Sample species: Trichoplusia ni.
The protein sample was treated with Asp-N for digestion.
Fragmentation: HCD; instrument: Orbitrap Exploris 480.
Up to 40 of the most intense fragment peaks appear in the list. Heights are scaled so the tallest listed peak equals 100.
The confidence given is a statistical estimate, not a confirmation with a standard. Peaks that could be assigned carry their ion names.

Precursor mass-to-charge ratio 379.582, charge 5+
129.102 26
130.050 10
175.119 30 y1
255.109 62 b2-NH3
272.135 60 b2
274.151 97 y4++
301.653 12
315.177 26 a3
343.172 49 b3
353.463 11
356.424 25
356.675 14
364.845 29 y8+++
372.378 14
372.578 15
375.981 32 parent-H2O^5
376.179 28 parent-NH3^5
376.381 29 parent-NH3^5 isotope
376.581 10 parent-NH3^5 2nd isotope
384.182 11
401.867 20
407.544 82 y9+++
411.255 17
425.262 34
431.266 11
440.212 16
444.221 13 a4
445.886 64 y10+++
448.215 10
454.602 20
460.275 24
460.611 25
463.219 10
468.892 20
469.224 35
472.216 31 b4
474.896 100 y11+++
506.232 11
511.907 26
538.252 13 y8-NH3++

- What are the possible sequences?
  DRAESDKERMETRDR, almost certain, 99%

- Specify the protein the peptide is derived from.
  Protein PRRC2C-like (LOC113493000, A0A7E5VE28), residues 499 to 513.

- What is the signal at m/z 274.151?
  The peak at m/z 274.151 is y4++: the last 4 residues (TRDR), charge 2+.

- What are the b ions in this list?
  b2, b3 and b4.

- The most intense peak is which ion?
  m/z 474.896, ion y11+++, the last 11 residues (SDKERMETRDR), charge 3+.